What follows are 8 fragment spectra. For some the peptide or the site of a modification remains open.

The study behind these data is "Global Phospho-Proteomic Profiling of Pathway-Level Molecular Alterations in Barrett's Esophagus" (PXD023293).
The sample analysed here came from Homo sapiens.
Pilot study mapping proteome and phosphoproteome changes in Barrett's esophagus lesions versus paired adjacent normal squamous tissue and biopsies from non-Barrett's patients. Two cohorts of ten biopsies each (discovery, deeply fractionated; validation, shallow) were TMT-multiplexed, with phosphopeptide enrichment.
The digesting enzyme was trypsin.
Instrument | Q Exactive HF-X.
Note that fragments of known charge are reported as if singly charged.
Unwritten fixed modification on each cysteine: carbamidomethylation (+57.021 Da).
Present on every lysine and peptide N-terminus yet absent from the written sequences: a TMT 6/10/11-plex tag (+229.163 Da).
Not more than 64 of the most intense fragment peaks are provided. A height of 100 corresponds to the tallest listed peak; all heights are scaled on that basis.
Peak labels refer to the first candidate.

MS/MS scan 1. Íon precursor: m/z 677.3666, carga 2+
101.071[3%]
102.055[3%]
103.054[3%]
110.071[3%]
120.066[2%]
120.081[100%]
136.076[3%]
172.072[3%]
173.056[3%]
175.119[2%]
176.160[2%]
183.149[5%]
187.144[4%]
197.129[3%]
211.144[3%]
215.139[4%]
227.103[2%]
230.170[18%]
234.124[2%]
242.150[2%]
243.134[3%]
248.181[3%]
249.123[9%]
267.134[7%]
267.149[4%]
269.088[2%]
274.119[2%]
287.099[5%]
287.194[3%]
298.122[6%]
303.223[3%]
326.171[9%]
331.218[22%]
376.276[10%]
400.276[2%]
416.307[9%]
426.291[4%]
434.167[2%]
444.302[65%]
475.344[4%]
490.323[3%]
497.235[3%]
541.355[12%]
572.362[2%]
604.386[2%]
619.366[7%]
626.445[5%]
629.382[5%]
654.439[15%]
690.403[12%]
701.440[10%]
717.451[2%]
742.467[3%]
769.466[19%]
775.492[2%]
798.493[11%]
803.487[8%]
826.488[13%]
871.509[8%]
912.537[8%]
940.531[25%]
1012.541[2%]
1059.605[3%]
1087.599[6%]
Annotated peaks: 120.066 (y1 +T); 267.134 (y2 +F); 331.218 (b1 +T); 444.302 (b2 +I); 541.355 (b3 +P); 654.439 (b4 +I); 769.466 (b5 +D); 826.488 (b6 +G); 940.531 (b7 +N); 1087.599 (b8 +F); 102.055 (y1-18); 249.123 (y2-18); 426.291 (b2-18); 303.223 (a1); 416.307 (a2); 626.445 (a4); 798.493 (a6); 912.537 (a7); 1059.605 (a8); 172.072 (internal GN); 173.056 (internal DG); 183.149 (internal IP-28); 211.144 (internal IP); 287.099 (internal DGN); 326.171 (internal PID); 434.167 (internal DGNF); 497.235 (internal PIDGN); 120.081 (immonium F); 230.170 (whole tag)
Call: TIPIDGNFFT - 0.99
Share of listed intensity explained: 74% | Source protein: Aldehyde dehydrogenase 1A1 (ALDH1A1, P00352) | Location: 144-153

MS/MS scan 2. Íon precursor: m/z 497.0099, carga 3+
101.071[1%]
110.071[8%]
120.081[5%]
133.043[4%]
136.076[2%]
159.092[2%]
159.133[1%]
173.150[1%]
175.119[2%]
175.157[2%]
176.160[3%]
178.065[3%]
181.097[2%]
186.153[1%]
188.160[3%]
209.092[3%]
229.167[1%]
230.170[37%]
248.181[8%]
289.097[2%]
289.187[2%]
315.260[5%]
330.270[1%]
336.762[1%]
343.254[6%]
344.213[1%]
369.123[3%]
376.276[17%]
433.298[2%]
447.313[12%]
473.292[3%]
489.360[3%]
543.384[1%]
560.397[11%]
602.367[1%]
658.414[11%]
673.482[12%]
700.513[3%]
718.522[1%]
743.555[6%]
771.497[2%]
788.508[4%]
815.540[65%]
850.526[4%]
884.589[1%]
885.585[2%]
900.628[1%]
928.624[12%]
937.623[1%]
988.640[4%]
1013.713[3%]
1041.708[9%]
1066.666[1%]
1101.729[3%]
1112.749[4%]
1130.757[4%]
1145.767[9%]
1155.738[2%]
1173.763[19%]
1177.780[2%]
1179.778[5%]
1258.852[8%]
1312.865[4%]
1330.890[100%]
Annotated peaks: 376.276 (y1 +K); 447.313 (y2 +A); 560.397 (y3 +L); 673.482 (y4 +I); 788.508 (y5 +D); 1145.767 (y6 +K); 343.254 (b1 +I); 700.513 (b2 +K); 815.540 (b3 +D); 928.624 (b4 +I); 1041.708 (b5 +L); 1112.749 (b6 +A); 315.260 (a1); 900.628 (a4); 1013.713 (a5); 230.170 (whole tag)
Call: IKDILAK as its M+1 isotope - 0.99
Share of listed intensity explained: 46% | Source protein: DNA-directed RNA polymerase II subunit RPB1 (POLR2A, P24928) | Location: 126-132

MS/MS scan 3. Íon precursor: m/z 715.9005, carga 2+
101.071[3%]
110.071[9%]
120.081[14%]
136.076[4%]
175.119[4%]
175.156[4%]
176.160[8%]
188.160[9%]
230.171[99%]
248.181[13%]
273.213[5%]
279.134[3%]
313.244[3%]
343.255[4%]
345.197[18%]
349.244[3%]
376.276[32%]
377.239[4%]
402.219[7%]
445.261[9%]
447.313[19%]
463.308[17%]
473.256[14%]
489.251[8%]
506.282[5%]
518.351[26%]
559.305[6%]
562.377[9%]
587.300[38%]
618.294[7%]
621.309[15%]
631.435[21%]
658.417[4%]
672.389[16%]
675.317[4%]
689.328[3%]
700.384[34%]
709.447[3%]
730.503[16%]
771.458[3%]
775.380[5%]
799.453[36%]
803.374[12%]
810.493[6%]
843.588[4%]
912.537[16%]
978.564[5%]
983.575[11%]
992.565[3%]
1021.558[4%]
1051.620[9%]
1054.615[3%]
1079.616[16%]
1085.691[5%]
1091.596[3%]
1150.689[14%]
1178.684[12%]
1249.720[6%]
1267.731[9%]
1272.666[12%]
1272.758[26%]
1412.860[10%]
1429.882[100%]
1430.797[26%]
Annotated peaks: 810.493 (y5); 377.239 (b1 +F); 506.282 (b2 +E); 621.309 (b3 +D); 978.564 (b4 +K); 1079.616 (b5 +T); 1178.684 (b6 +V); 1249.720 (b7 +A); 349.244 (a1); 1051.620 (a5); 1150.689 (a6); 1430.797 (parent); 120.081 (immonium F); 136.076 (immonium Y); 230.171 (whole tag)
Call: FEDKTVAY - 0.85
Share of listed intensity explained: 27% | Source protein: Protein disulfide-isomerase A3 (PDIA3, P30101) | Location: 215-222

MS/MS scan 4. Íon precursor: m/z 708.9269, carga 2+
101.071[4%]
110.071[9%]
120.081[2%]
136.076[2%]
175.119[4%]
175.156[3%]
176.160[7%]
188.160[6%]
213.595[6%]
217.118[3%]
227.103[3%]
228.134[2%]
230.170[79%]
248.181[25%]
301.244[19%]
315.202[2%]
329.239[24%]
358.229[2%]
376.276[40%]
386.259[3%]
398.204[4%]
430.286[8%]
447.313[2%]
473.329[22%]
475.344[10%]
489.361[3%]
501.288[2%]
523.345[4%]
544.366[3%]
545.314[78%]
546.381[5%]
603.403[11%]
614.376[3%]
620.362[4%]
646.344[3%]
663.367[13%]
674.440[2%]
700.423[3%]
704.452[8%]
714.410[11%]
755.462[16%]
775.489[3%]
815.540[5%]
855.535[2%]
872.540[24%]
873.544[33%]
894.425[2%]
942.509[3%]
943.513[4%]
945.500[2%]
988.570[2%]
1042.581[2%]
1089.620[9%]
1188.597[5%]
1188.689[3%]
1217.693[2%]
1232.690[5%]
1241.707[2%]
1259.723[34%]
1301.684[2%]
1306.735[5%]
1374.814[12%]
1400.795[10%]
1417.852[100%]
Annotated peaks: 376.276 (y1 +K); 475.344 (y2 +V); 546.381 (y3 +A); 603.403 (y4 +G); 704.452 (y5 +T); 775.489 (y6 +A); 872.540 (y7 +P); 329.239 (b1 +V); 430.286 (b2 +T); 545.314 (b3 +D); 942.509 (b8); 301.244 (a1); 228.134 (internal GAV); 398.204 (internal PATGA); 230.170 (whole tag)
Call: VTDPATGAVK - 0.99
Share of listed intensity explained: 44% | Source protein: Very long-chain specific acyl-CoA dehydrogenase, mitochondrial (ACADVL, P49748) | Location: 267-276

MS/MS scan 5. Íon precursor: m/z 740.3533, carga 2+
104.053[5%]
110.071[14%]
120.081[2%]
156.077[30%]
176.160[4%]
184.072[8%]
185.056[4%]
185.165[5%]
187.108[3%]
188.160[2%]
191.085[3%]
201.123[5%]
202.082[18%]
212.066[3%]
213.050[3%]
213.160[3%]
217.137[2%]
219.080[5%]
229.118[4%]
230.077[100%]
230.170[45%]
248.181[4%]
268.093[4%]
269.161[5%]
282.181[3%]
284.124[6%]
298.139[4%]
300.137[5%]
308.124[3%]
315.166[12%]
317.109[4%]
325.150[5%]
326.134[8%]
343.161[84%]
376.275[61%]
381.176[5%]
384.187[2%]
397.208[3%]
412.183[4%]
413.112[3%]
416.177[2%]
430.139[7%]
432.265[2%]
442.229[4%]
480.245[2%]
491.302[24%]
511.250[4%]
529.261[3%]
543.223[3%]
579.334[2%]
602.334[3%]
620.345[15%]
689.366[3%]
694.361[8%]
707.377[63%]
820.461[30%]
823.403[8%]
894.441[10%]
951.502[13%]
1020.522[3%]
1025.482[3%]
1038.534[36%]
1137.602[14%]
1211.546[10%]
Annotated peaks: 156.077 (y1 +H); 269.161 (y2 +L); 384.187 (y3 +D); 432.265 (b2 +TT); 579.334 (b3 +F); 694.361 (b4 +D); 823.403 (b5 +E); 894.441 (b6 +A); 1025.482 (b7 +M); 1211.546 (b9 +AD); 104.053 (immonium M); 110.071 (immonium H); 120.081 (immonium F); 230.170 (whole tag)
Call: TTFDEAMADLH - 0.90
Share of listed intensity explained: 19% | Source protein: 14-3-3 protein sigma (SFN, P31947) | Location: 196-206

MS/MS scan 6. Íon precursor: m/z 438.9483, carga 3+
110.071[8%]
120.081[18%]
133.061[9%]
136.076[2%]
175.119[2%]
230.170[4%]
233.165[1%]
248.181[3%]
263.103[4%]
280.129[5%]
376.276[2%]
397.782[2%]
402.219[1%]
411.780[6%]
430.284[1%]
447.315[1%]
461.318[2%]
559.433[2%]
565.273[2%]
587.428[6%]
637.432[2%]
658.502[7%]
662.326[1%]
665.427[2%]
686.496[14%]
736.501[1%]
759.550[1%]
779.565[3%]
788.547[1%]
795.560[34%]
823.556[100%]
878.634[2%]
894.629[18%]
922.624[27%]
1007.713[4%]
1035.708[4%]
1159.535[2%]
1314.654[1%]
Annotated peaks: 133.061 (y1 +N); 280.129 (y2 +F); 587.428 (b1 +K); 686.496 (b2 +V); 823.556 (b3 +H); 922.624 (b4 +V); 1035.708 (b5 +I); 263.103 (y2-17); 559.433 (a1); 658.502 (a2); 795.560 (a3); 894.629 (a4); 1007.713 (a5); 110.071 (immonium H); 120.081 (immonium F); 230.170 (whole tag)
Call: KVHVIFN - 0.99
Share of listed intensity explained: 86% | Source protein: Calreticulin (CALR, P27797) | Location: 143-149

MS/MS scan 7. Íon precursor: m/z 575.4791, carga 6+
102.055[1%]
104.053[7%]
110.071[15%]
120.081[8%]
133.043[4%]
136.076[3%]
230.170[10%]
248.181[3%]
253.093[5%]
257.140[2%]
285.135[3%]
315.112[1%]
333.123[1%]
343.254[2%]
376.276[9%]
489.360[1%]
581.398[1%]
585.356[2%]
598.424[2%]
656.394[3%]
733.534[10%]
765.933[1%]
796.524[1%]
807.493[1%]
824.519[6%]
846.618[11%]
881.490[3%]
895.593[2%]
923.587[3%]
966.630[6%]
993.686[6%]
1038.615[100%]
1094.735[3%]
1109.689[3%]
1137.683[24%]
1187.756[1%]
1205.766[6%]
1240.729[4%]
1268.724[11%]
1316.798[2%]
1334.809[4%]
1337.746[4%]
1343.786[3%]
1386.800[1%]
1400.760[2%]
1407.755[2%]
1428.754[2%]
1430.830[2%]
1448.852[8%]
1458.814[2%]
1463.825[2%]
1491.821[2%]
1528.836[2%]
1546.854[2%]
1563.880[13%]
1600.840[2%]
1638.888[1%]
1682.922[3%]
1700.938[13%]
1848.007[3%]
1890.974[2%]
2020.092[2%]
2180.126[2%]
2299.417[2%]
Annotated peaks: 376.276 (y1 +K); 733.534 (y2 +K); 846.618 (y3 +L); 993.686 (y4 +F); 1094.735 (y5 +T); 1205.766 (y6 +E[Dehydrated]); 1334.809 (y7 +E); 1448.852 (y8 +N); 1563.880 (y9 +D); 1700.938 (y10 +H); 1848.007 (y11 +F); 2020.092 (y13 +TA); 2180.126 (y14 +C); 343.254 (b1 +L); 598.424 (b3 +VR); 824.519 (b5 +PE); 923.587 (b6 +V); 1038.615 (b7 +D); 1137.683 (b8 +V); 1268.724 (b9 +M); 1428.754 (b10 +C); 1600.840 (b12 +TA); 1187.756 (y6-18); 1316.798 (y7-18); 1430.830 (y8-18); 1546.854 (y9-17); 1682.922 (y10-18); 581.398 (b3-17); 807.493 (b5-17); 796.524 (a5); 895.593 (a6); 1109.689 (a8); 1240.729 (a9); 1400.760 (a10); 253.093 (internal HD); 257.140 (internal FH-28); 285.135 (internal FH); 315.112 (internal CTA-18); 333.123 (internal CTA); 102.055 (immonium E); 104.053 (immonium M); 110.071 (immonium H); 120.081 (immonium F); 133.043 (immonium C(cam)); 230.170 (whole tag)
Call: LVRPEVDVMCTAFHDNEE[Dehydrated]TFLKK - 0.80

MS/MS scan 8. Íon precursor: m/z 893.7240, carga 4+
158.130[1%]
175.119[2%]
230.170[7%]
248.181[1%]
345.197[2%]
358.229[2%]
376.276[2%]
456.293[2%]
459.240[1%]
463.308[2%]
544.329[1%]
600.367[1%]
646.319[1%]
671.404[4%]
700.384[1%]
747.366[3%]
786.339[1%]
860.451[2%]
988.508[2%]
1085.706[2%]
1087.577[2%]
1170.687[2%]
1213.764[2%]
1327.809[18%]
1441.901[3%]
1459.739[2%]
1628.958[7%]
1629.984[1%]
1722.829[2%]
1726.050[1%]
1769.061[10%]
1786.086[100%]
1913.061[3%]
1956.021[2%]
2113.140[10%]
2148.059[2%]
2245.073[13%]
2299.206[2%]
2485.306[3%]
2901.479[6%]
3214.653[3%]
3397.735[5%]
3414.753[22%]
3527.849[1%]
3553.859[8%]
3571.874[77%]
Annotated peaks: 376.276 (y1 +K); 463.308 (y2 +S); 600.367 (y3 +H); 671.404 (y4 +A); 1327.809 (y8); 1913.061 (y13); 2113.140 (y15 +AE); 2299.206 (y17 +AD); 2485.306 (y19 +SV); 3214.653 (y25); 358.229 (b1 +Q); 646.319 (b3 +CQ); 747.366 (b4 +T); 860.451 (b5 +L); 988.508 (b6 +Q); 1087.577 (b7 +V); 1459.739 (b11); 2245.073 (b18); 2901.479 (b22); 3571.874 (parent); 544.329 (internal KDA); 230.170 (whole tag)
Call: QCQTLQVSVADAEQRGEN[Deamidated]ALKDAHSK - 0.95
Share of listed intensity explained: 48% | Source protein: Keratin, type II cytoskeletal 4 (KRT4, P19013) | Location: 375-400